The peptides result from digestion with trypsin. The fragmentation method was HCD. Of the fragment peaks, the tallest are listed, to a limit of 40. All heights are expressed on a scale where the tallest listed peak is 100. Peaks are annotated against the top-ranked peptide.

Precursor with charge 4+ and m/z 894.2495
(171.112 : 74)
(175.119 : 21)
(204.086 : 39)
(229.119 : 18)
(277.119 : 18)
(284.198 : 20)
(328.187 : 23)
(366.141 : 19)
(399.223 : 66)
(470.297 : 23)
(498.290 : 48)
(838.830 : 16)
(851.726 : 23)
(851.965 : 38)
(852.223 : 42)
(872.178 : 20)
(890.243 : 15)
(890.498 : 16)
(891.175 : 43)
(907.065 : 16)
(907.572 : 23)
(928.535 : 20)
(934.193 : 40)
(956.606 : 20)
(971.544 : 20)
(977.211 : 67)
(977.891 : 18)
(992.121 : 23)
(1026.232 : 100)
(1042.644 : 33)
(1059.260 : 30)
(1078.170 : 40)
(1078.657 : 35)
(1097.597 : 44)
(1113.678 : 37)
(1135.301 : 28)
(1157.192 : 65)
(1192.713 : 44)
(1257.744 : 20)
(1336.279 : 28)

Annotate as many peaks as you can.
175.119 -> y1, 907.065 -> y16++, 956.606 -> y17++, 992.121 -> y18++, 1042.644 -> y19++, 1078.170 -> y20++, 1113.678 -> y21++, 1157.192 -> y22++, 1192.713 -> y23++, 872.178 -> y25+++, 1336.279 -> y26++, 891.175 -> y26+++, 934.193 -> y27+++, 977.211 -> y28+++, 1026.232 -> y29+++, 1059.260 -> y30+++, 1097.597 -> y31+++, 1135.301 -> y32+++, 851.726 -> y32++++, 171.112 -> b2, 284.198 -> b3, 399.223 -> b4, 498.290 -> b5, 470.297 -> a5, 229.119 -> internal LD, 277.119 -> internal FE, 328.187 -> internal VLD, 907.572 -> y16++ isotope

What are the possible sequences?
AVLDVFEEGTEASAATAVKITLLSALVETRTIVR
Chance of being right: 0.99